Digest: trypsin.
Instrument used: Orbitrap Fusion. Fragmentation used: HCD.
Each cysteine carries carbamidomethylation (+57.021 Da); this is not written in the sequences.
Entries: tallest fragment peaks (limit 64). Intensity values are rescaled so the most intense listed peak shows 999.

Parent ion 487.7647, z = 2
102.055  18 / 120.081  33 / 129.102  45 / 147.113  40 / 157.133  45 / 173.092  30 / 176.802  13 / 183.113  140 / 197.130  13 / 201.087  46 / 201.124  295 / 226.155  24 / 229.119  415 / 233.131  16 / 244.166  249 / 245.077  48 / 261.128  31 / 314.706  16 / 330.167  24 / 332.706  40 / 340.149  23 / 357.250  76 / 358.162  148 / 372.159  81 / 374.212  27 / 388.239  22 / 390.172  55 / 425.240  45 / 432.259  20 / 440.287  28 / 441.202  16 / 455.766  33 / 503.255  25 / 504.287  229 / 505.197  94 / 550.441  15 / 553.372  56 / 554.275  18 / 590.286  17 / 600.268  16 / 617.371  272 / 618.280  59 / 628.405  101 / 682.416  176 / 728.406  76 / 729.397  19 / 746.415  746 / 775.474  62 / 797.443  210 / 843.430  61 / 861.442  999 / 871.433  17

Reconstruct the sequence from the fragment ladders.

The precursor has m/z 487.7647 and charge 2+, which gives a neutral mass of 973.515 Da.

For the y series, read from the C-terminus and start from water plus a proton (19.018):
y1 147.113: +128.095 = K
y2 244.166: +97.053 = P
y3 357.250: +113.084 = L/I
y4 504.287: +147.037 = M(+15.99)
y5 617.371: +113.084 = L/I
y6 746.415: +129.044 = E
y7 861.442: +115.027 = D
Intact peptide (MH+) less the final y ion: 113.08 = L/I

Beginning at a proton (1.007), read the b ions from the N-terminus:
b2 229.119: +228.112 = a gap that may be D + L/I, or E + V, or M + P (this step gives no order)
b3 358.162: +129.043 = E
b5 618.280: +260.118 = a gap that may be L/I + M(+15.99), or P + Y (this step gives no order)
Last b ion to MH+ minus water: 338.23 = residues left unassigned

It matches LDEIM[Oxidation]LPK, which is 973.515 Da by calculation. Note that the steps do not separate L from I.

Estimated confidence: secure, 99%
Annotated peaks: y7 (861.442), y6 (746.415), b2 (229.119), a2 (201.124), y5 (617.371), y2 (244.166), y4 (504.287), y7-CH4SO (797.443), y6-CH4SO (682.416), b3 (358.162), int. DEIM[Oxidation] (505.197), int. EIM[Oxidation]-H2O (372.159), y6-H2O (728.406), y3 (357.250), y7-H2O (843.430), b5 (618.280), y5-CH4SO (553.372), int. EIM[Oxidation] (390.172), int. DE (245.077), y1-H2O (129.102), y1 (147.113), precursor-CH4SO++ (455.766), int. IM[Oxidation] (261.128), y4-CH4SO (440.287), int. IM[Oxidation]L (374.212), int. EIM[Oxidation]L (503.255), a3 (330.167), y2-H2O (226.155), b3-H2O (340.149), imm(E) (102.055), a5 (590.286), b5-H2O (600.268), int. IM[Oxidation]-CO (233.131)